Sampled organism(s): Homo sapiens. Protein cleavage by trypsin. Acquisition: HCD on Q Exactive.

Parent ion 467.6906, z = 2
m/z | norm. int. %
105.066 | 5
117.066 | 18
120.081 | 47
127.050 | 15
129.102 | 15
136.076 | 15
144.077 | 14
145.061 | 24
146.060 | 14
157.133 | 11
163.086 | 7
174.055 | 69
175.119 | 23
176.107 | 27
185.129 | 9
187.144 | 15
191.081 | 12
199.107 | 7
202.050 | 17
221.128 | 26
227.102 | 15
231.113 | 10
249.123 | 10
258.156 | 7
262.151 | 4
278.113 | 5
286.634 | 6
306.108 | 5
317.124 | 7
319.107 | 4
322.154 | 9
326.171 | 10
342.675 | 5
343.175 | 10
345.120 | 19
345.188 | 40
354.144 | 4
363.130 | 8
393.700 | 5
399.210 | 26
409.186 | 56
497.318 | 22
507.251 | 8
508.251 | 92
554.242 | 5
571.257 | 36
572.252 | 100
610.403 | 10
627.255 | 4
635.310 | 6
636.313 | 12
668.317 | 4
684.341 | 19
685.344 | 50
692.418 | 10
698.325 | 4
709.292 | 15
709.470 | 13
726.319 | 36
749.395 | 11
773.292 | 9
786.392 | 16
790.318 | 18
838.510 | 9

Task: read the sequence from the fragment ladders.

For precursor m/z 467.6906 and charge 2+: neutral mass 933.367 Da.

Take water plus a proton (19.018) as the start and read the y series from the C-terminus:
y1 175.119: +156.101 = R
y2 322.154: +147.035 = M(+15.99)
y3 409.186: +87.032 = S
y4 572.252: +163.066 = Y
y 790.318: +218.066 = a gap that fits A + M(+15.99), or M + S (order open)
Last y ion to MH+: 144.06 = a gap that fits G + S (order open)

b series | from N-terminus | start H+ (1.007):
b2 145.061: +144.054 = a gap that fits G + S (order open)
b 363.130: +218.069 = a gap that fits A + M(+15.99), or M + S (order open)

Partial sequence: [gap 144.054][gap 218.069]YSM(ox)R.

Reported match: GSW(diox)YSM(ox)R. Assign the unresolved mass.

The gap of 144.054 is GS, calculated 144.053.
The gap of 218.069 is W(diox), calculated 218.069.
Total: 933.365 Da calculated, 933.367 Da from the precursor.

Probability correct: 90%
Peaks accounted for:
  117.066 a2
  127.050 b2-H2O
  136.076 imm(Y)
  145.061 b2
  175.119 y1
  258.156 y2-CH4SO
  278.113 y4-NH3²⁺
  322.154 y2
  345.120 b3-H2O
  345.188 y3-CH4SO
  363.130 b3
  409.186 y3
  508.251 y4-CH4SO
  554.242 y4-H2O
  572.252 y4
  726.319 y5-CH4SO
  773.292 y5-NH3
  790.318 y5